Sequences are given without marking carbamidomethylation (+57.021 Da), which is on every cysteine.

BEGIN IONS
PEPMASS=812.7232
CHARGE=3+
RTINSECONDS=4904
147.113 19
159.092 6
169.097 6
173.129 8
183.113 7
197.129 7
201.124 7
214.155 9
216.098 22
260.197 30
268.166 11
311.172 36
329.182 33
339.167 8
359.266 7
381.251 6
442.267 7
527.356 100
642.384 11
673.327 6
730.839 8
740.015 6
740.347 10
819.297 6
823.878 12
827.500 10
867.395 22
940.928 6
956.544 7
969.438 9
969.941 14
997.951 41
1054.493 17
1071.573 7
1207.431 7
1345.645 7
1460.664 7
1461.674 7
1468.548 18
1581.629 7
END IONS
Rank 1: LSQLGGFSWDNCDEGKDPAVIK
Conf.: 0.99
Modified residues: only the fixed ones | Molecular formula: C106H162N28O36S | Monoisotopic mass: 2435.1427 Da | Mass error: +2.1 ppm | Share of listed intensity explained: 87% | Bonds covered: 17 of 21 | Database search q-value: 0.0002 | Organism: Mus musculus | Residues whose order the peaks leave open: L1-S2, N11-C12, G15-K16, P18-A19
Peak identities: [(147.113, "y1"), (159.092, "immonium W"), (169.097, "internal-PA"), (173.129, "a2"), (183.113, "b2-H2O"), (201.124, "b2"), (216.098, "internal-SQ"), (260.197, "y2"), (268.166, "internal-PAV"), (311.172, "b3-H2O"), (329.182, "b3"), (359.266, "y3"), (381.251, "internal-PAVI"), (442.267, "b4"), (527.356, "y5"), (642.384, "y6"), (673.327, "y12 2+"), (730.839, "y13 2+"), (823.878, "y14 2+"), (827.500, "y8"), (867.395, "y15 2+"), (940.928, "y16 2+"), (956.544, "y9"), (969.438, "y17 2+"), (969.941, "y17 2+ isotope"), (997.951, "y18 2+"), (1054.493, "y19 2+"), (1071.573, "y10"), (1345.645, "y12"), (1460.664, "y13"), (1461.674, "y13 isotope")]

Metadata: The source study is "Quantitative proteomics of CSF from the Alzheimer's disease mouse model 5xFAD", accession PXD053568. The sample was obtained from Mus musculus. Sample conditions: material: cerebrospinal fluid. The sample was digested using trypsin. Fragmentation: HCD; instrument: Q Exactive HF.